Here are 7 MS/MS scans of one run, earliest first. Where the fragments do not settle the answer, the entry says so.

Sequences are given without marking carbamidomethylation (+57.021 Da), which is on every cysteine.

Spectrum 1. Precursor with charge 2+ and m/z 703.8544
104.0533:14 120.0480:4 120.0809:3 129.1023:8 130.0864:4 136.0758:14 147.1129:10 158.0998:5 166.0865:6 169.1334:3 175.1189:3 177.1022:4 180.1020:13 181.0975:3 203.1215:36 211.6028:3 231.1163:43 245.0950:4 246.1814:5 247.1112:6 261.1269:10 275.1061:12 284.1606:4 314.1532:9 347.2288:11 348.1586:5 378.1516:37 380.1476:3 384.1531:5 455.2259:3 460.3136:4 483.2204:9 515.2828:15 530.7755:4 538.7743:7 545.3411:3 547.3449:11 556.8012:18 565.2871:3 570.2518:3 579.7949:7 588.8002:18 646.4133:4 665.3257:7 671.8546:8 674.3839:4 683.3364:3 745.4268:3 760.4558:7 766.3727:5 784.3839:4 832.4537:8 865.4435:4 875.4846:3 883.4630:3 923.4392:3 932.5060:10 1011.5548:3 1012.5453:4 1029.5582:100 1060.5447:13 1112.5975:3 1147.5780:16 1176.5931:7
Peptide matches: {"MVM(ox)PGDNVSITVK": 0.99}
Modifications: oxidation on M3 | Precursor error: -0.2 ppm | Explained intensity: 69% | Cleavages seen: 11 of 12 | Source protein: Elongation factor Tu (tuf1, Q0K5Z9) | Position in protein: 352-364 | Residues whose order the peaks leave open: M1-V2
Assigned peaks:
104.0533 14 imm M
120.0480 4 unknown
120.0809 3 unknown
129.1023 8 y_1-H2O+
130.0864 4 y_1-NH3+
136.0758 14 unknown
147.1129 10 y_1+
158.0998 5 unknown
166.0865 6 unknown
169.1334 3 unknown
175.1189 3 unknown
177.1022 4 unknown
180.1020 13 unknown
181.0975 3 unknown
203.1215 36 a_2+
211.6028 3 unknown
231.1163 43 b_2+
245.0950 4 internal M(ox)P
246.1814 5 y_2+
247.1112 6 internal VM(ox)
261.1269 10 unknown
275.1061 12 unknown
284.1606 4 unknown
314.1532 9 b_3-CH4SO+
347.2288 11 y_3+
348.1586 5 unknown
378.1516 37 b_3+
380.1476 3 unknown
384.1531 5 internal PGDN
455.2259 3 unknown
460.3136 4 y_4+
483.2204 9 internal PGDNV
515.2828 15 y_10++
530.7755 4 unknown
538.7743 7 unknown
545.3411 3 unknown
547.3449 11 y_5+
556.8012 18 y_11-CH4SO++
565.2871 3 unknown
570.2518 3 internal PGDNVS
579.7949 7 y_11-H2O++
588.8002 18 y_11++
646.4133 4 y_6+
665.3257 7 unknown
671.8546 8 prec-CH4SO++
674.3839 4 unknown
683.3364 3 unknown
745.4268 3 unknown
760.4558 7 y_7+
766.3727 5 unknown
784.3839 4 unknown
832.4537 8 unknown
865.4435 4 unknown
875.4846 3 y_8+
883.4630 3 unknown
923.4392 3 unknown
932.5060 10 y_9+
1011.5548 3 y_10-H2O+
1012.5453 4 unknown
1029.5582 100 y_10+
1060.5447 13 unknown
1112.5975 3 y_11-CH4SO+
1147.5780 16 unknown
1176.5931 7 y_11+

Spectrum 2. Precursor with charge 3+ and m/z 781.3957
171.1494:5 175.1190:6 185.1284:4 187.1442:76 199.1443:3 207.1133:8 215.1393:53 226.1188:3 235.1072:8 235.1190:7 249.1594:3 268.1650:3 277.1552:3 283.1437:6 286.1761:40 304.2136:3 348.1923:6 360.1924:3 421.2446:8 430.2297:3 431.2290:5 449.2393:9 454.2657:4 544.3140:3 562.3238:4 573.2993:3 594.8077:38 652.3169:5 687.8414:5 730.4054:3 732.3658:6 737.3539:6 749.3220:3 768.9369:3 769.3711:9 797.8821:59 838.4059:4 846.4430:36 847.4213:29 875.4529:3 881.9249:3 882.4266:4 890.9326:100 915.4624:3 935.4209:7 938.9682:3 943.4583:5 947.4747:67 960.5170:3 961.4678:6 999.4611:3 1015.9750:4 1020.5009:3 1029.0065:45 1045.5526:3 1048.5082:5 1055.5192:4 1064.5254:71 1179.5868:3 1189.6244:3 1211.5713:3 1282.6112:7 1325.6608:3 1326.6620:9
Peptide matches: {"TLAYLSVGYADARN(deam)GQNVSVSR": 0.99}
Modifications: deamidation on N14 | Precursor error: -0.4 ppm | Explained intensity: 86% | Cleavages seen: 13 of 21 | Residues whose order the peaks leave open: T1-L2, A12-R13, G15-S21
Assigned peaks:
171.1494 5 unknown
175.1190 6 y_1+
185.1284 4 internal LA
187.1442 76 a_2+
199.1443 3 unknown
207.1133 8 internal AY-CO
215.1393 53 b_2+
226.1188 3 unknown
235.1072 8 internal AY
235.1190 7 unknown
249.1594 3 internal YL-CO
268.1650 3 b_3-H2O+
277.1552 3 internal YL
283.1437 6 unknown
286.1761 40 b_3+
304.2136 3 unknown
348.1923 6 internal LAY
360.1924 3 unknown
421.2446 8 a_4+
430.2297 3 unknown
431.2290 5 b_4-H2O+
449.2393 9 b_4+
454.2657 4 unknown
544.3140 3 b_5-H2O+
562.3238 4 b_5+
573.2993 3 unknown
594.8077 38 y_11++
652.3169 5 y_12++
687.8414 5 y_13++
730.4054 3 unknown
732.3658 6 unknown
737.3539 6 unknown
749.3220 3 unknown
768.9369 3 unknown
769.3711 9 y_14++
797.8821 59 y_15++
838.4059 4 y_16-H2O++
846.4430 36 y_8+
847.4213 29 y_16++
875.4529 3 unknown
881.9249 3 y_17-H2O++
882.4266 4 y_17-NH3++
890.9326 100 y_17++
915.4624 3 unknown
935.4209 7 unknown
938.9682 3 b_18-H2O++
943.4583 5 y_9-H2O+
947.4747 67 y_18++
960.5170 3 unknown
961.4678 6 y_9+
999.4611 3 unknown
1015.9750 4 unknown
1020.5009 3 y_19-NH3++
1029.0065 45 y_19++
1045.5526 3 unknown
1048.5082 5 unknown
1055.5192 4 y_20-H2O++
1064.5254 71 y_20++
1179.5868 3 unknown
1189.6244 3 unknown
1211.5713 3 unknown
1282.6112 7 unknown
1325.6608 3 unknown
1326.6620 9 unknown

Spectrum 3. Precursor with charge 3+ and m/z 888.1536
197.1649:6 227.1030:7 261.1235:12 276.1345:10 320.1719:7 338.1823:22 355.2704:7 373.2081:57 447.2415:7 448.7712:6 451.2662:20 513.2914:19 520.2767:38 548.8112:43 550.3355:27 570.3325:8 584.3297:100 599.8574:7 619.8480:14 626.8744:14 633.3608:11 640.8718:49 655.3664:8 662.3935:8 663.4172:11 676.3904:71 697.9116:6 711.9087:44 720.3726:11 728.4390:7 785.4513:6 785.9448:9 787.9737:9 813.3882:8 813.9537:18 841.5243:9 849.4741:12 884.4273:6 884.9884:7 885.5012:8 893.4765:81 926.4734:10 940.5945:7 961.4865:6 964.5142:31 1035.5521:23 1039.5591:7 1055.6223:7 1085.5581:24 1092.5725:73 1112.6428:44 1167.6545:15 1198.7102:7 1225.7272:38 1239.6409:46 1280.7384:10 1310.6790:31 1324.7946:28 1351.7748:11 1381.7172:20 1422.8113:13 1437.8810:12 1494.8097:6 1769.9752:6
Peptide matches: {"KLILSGFHEAALAAFGAAPYIFPEK at M+1": 0.99}
Modifications: none | Explained intensity: 67% | Cleavages seen: 15 of 24 | Source protein: Ferredoxin--NADP reductase 2 (H16_A2592, Q0K8J6) | Position in protein: 320-344 | Residues whose order the peaks leave open: K1-I3, L4-H8, P19-Y20, P23-K25
Assigned peaks:
197.1649 6 unknown
227.1030 7 internal PE
261.1235 12 internal PY
276.1345 10 internal AFG
320.1719 7 unknown
338.1823 22 unknown
355.2704 7 b_3+
373.2081 57 y_3+
447.2415 7 y_7++
448.7712 6 b_8++
451.2662 20 unknown
513.2914 19 b_9++
520.2767 38 y_4+
548.8112 43 b_10++
550.3355 27 unknown
570.3325 8 unknown
584.3297 100 b_11++
599.8574 7 unknown
619.8480 14 unknown
626.8744 14 unknown
633.3608 11 y_5+
640.8718 49 b_12++
655.3664 8 unknown
662.3935 8 unknown
663.4172 11 unknown
676.3904 71 b_13++
697.9116 6 unknown
711.9087 44 b_14++
720.3726 11 unknown
728.4390 7 unknown
785.4513 6 unknown
785.9448 9 unknown
787.9737 9 unknown
813.3882 8 unknown
813.9537 18 b_16++
841.5243 9 unknown
849.4741 12 b_17++
884.4273 6 unknown
884.9884 7 b_18++
885.5012 8 unknown
893.4765 81 y_7+
926.4734 10 unknown
940.5945 7 unknown
961.4865 6 unknown
964.5142 31 y_8+
1035.5521 23 y_9+
1039.5591 7 unknown
1055.6223 7 unknown
1085.5581 24 unknown
1092.5725 73 y_10+
1112.6428 44 unknown
1167.6545 15 b_11+
1198.7102 7 unknown
1225.7272 38 unknown
1239.6409 46 y_11+
1280.7384 10 b_12+
1310.6790 31 y_12+
1324.7946 28 unknown
1351.7748 11 b_13+
1381.7172 20 y_13+
1422.8113 13 b_14+
1437.8810 12 unknown
1494.8097 6 y_14+
1769.9752 6 unknown

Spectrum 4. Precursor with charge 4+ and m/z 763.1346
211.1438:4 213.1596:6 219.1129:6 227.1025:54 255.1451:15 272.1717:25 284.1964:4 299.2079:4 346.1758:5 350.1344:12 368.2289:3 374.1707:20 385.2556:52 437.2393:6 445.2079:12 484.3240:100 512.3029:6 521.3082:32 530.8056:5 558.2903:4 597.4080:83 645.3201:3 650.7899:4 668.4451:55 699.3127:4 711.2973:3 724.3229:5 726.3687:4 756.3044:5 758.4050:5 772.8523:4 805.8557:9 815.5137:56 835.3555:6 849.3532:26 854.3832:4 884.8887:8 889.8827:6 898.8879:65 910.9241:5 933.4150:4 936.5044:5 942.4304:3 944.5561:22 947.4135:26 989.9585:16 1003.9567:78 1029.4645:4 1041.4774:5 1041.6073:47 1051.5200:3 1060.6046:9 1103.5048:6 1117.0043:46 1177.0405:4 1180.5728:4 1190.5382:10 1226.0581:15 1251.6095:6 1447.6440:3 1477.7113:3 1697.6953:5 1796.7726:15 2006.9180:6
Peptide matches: {"GEYFCVAEDGHRFEVPIPEFALVLPR at M+2": 0.99}
Modifications: only the fixed ones | Explained intensity: 86% | Cleavages seen: 14 of 25 | Source protein: Protein ApaG (apaG, Q0K6I6) | Position in protein: 96-121 | Residues whose order the peaks leave open: G1-Y3, F4-V6, A7-R12, F13-E14, P25-R26
Assigned peaks:
211.1438 4 internal PI
213.1596 6 internal LV
219.1129 6 internal FA
227.1025 54 internal PE
255.1451 15 y_2-NH3+
272.1717 25 y_2+
284.1964 4 internal ALV
299.2079 4 y_5++
346.1758 5 unknown
350.1344 12 b_3+
368.2289 3 y_3-NH3+
374.1707 20 internal PEF
385.2556 52 y_3+
437.2393 6 internal PIPE
445.2079 12 internal PEFA
484.3240 100 y_4+
512.3029 6 y_9-H2O++
521.3082 32 y_9++
530.8056 5 unknown
558.2903 4 internal PEFAL
597.4080 83 y_5+
645.3201 3 unknown
650.7899 4 unknown
668.4451 55 y_6+
699.3127 4 unknown
711.2973 3 b_12++
724.3229 5 unknown
726.3687 4 unknown
756.3044 5 b_6+
758.4050 5 unknown
772.8523 4 unknown
805.8557 9 unknown
815.5137 56 y_7+
835.3555 6 unknown
849.3532 26 b_14++
854.3832 4 unknown
884.8887 8 unknown
889.8827 6 b_15-H2O++
898.8879 65 b_15++
910.9241 5 unknown
933.4150 4 unknown
936.5044 5 unknown
942.4304 3 unknown
944.5561 22 y_8+
947.4135 26 b_16++
989.9585 16 unknown
1003.9567 78 b_17++
1029.4645 4 unknown
1041.4774 5 unknown
1041.6073 47 y_9+
1051.5200 3 unknown
1060.6046 9 unknown
1103.5048 6 unknown
1117.0043 46 b_19++
1177.0405 4 unknown
1180.5728 4 unknown
1190.5382 10 b_20++
1226.0581 15 b_21++
1251.6095 6 unknown
1447.6440 3 unknown
1477.7113 3 unknown
1697.6953 5 b_14+
1796.7726 15 b_15+
2006.9180 6 b_17+

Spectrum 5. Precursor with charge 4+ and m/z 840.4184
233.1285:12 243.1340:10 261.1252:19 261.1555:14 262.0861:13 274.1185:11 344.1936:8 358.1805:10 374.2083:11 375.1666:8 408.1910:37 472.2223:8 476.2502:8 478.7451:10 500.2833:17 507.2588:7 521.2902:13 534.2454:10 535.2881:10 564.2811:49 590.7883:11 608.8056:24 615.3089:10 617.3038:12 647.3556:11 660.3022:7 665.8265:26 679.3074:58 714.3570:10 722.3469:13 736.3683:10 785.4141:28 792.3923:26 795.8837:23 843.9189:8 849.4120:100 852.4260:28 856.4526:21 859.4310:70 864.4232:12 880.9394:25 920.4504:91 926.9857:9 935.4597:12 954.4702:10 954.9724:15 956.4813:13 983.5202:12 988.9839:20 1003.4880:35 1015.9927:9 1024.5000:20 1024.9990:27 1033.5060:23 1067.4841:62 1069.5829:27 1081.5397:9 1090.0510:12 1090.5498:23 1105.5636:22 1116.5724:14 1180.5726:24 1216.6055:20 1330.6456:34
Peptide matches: {"IETRFPDPLM(ox)NPYLGFSALLM(diox)AGLDGVMNK": 0.60, "IETRFPDPLM(ox)NPYLGFSALLMAGLDGVM(diox)NK": 0.20}
Assigned peaks, assuming the first:
233.1285 12 unknown
243.1340 10 b_2+
261.1252 19 internal LM(ox)
261.1555 14 y_2+
262.0861 13 internal M(ox)N
274.1185 11 unknown
344.1936 8 unknown
358.1805 10 internal PLM(ox)
374.2083 11 internal PYL
375.1666 8 y_3-NH3+
408.1910 37 unknown
472.2223 8 internal PLM(ox)N
476.2502 8 unknown
478.7451 10 b_8++
500.2833 17 b_4+
507.2588 7 unknown
521.2902 13 unknown
534.2454 10 y_10++
535.2881 10 b_9++
564.2811 49 unknown
590.7883 11 y_11++
608.8056 24 b_10++
615.3089 10 unknown
617.3038 12 unknown
647.3556 11 b_5+
660.3022 7 unknown
665.8265 26 b_11++
679.3074 58 unknown
714.3570 10 b_12++
722.3469 13 unknown
736.3683 10 unknown
785.4141 28 unknown
792.3923 26 unknown
795.8837 23 b_13++
843.9189 8 b_14-NH3++
849.4120 100 unknown
852.4260 28 b_14++
856.4526 21 unknown
859.4310 70 b_7+
864.4232 12 unknown
880.9394 25 b_15++
920.4504 91 unknown
926.9857 9 unknown
935.4597 12 unknown
954.4702 10 b_16++
954.9724 15 b_16++ isotope
956.4813 13 b_8+
983.5202 12 unknown
988.9839 20 b_17-H2O++
1003.4880 35 unknown
1015.9927 9 unknown
1024.5000 20 b_18-H2O++
1024.9990 27 b_18-NH3++
1033.5060 23 b_18++
1067.4841 62 y_10+
1069.5829 27 unknown
1081.5397 9 b_19-NH3++
1090.0510 12 b_19++
1090.5498 23 b_19++ isotope
1105.5636 22 unknown
1116.5724 14 unknown
1180.5726 24 y_11+
1216.6055 20 b_10+
1330.6456 34 b_11+

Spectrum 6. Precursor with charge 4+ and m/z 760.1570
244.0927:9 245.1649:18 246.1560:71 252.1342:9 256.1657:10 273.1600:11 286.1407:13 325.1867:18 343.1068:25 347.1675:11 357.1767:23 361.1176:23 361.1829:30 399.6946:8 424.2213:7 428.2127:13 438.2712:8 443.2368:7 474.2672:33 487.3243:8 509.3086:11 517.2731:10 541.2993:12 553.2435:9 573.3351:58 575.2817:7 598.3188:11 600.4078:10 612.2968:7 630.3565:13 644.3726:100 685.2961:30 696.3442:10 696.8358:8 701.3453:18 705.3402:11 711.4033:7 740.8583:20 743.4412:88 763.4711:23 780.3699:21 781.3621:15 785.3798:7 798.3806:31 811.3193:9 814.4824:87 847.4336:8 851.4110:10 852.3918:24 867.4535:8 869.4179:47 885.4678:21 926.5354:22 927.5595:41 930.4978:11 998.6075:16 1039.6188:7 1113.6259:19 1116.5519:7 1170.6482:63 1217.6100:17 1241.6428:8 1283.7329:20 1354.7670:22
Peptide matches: {"EACPLNLAPTASTTAALALGDALAVAVLDAR at M+1": 0.99}
Modifications: only the fixed ones | Explained intensity: 72% | Cleavages seen: 17 of 30 | Residues whose order the peaks leave open: E1-C3, P4-N6, P9-L17, A30-R31
Assigned peaks:
244.0927 9 internal GDA
245.1649 18 unknown
246.1560 71 y_2+
252.1342 9 unknown
256.1657 10 internal AAL
273.1600 11 unknown
286.1407 13 internal LGD
325.1867 18 internal PLN
343.1068 25 b_3-H2O+
347.1675 11 unknown
357.1767 23 internal PTAS
361.1176 23 b_3+
361.1829 30 y_3+
399.6946 8 unknown
424.2213 7 unknown
428.2127 13 unknown
438.2712 8 internal PLNL
443.2368 7 unknown
474.2672 33 y_4+
487.3243 8 unknown
509.3086 11 internal PLNLA
517.2731 10 unknown
541.2993 12 unknown
553.2435 9 b_5-H2O+
573.3351 58 y_5+
575.2817 7 unknown
598.3188 11 unknown
600.4078 10 unknown
612.2968 7 unknown
630.3565 13 unknown
644.3726 100 y_6+
685.2961 30 b_6+
696.3442 10 unknown
696.8358 8 unknown
701.3453 18 unknown
705.3402 11 unknown
711.4033 7 unknown
740.8583 20 unknown
743.4412 88 y_7+
763.4711 23 unknown
780.3699 21 b_7-H2O+
781.3621 15 b_7-NH3+
785.3798 7 unknown
798.3806 31 b_7+
811.3193 9 unknown
814.4824 87 y_8+
847.4336 8 unknown
851.4110 10 b_8-H2O+
852.3918 24 b_8-NH3+
867.4535 8 unknown
869.4179 47 b_8+
885.4678 21 unknown
926.5354 22 unknown
927.5595 41 y_9+
930.4978 11 unknown
998.6075 16 y_10+
1039.6188 7 unknown
1113.6259 19 y_11+
1116.5519 7 unknown
1170.6482 63 y_12+
1217.6100 17 unknown
1241.6428 8 unknown
1283.7329 20 y_13+
1354.7670 22 y_14+

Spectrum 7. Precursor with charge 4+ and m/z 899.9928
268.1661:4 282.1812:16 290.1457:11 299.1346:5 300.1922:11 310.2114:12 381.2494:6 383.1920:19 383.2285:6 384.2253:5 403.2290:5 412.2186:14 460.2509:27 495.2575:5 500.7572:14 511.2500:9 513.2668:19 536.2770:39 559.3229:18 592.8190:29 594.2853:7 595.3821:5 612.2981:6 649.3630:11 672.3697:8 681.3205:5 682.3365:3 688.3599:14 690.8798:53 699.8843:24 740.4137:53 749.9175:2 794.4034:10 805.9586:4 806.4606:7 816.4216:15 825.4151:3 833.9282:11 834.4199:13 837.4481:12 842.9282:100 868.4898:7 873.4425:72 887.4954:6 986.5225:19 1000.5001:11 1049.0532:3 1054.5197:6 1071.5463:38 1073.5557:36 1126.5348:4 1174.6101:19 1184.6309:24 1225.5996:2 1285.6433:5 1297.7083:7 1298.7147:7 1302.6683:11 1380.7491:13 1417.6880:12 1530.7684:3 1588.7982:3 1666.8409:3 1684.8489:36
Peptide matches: {"SPNITPVQYAILTVLSVLPGLDQTSLGQEVGLDR at M+3": 0.99}
Modifications: none | Explained intensity: 71% | Cleavages seen: 24 of 33 | Residues whose order the peaks leave open: S1-N3, P6-Q8, T13-V14, L15-L18, D33-R34
Assigned peaks:
268.1661 4 internal LPG
282.1812 16 internal VLS-H2O
290.1457 11 y_2+
299.1346 5 b_3+
300.1922 11 internal VLS
310.2114 12 internal VLP
381.2494 6 internal LPGL
383.1920 19 internal PGLD
383.2285 6 unknown
384.2253 5 a_4+
403.2290 5 y_3+
412.2186 14 b_4+
460.2509 27 y_4+
495.2575 5 b_5-H2O+
500.7572 14 unknown
511.2500 9 internal PGLDQ
513.2668 19 b_5+
536.2770 39 unknown
559.3229 18 y_5+
592.8190 29 unknown
594.2853 7 unknown
595.3821 5 unknown
612.2981 6 internal PGLDQT
649.3630 11 unknown
672.3697 8 internal PVQYAI
681.3205 5 unknown
682.3365 3 unknown
688.3599 14 y_6+
690.8798 53 unknown
699.8843 24 unknown
740.4137 53 unknown
749.9175 2 unknown
794.4034 10 y_15++
805.9586 4 unknown
806.4606 7 unknown
816.4216 15 y_7+
825.4151 3 unknown
833.9282 11 y_16-H2O++
834.4199 13 y_16-NH3++
837.4481 12 b_8+
842.9282 100 y_16++
868.4898 7 unknown
873.4425 72 y_8+
887.4954 6 unknown
986.5225 19 y_9+
1000.5001 11 b_9+
1049.0532 3 y_20++
1054.5197 6 b_10-NH3+
1071.5463 38 b_10+
1073.5557 36 y_10+
1126.5348 4 unknown
1174.6101 19 y_11+
1184.6309 24 b_11+
1225.5996 2 unknown
1285.6433 5 y_12-NH3+
1297.7083 7 b_12+
1298.7147 7 b_12+ isotope
1302.6683 11 y_12+
1380.7491 13 b_13-H2O+
1417.6880 12 y_13+
1530.7684 3 y_14+
1588.7982 3 unknown
1666.8409 3 y_16-H2O+
1684.8489 36 y_16+

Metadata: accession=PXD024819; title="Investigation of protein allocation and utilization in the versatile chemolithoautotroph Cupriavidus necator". Sample source (organism): Cupriavidus necator H16. Protease for the digest: trypsin. Mass spectrometer: Q Exactive HF. Fragmentation method: HCD.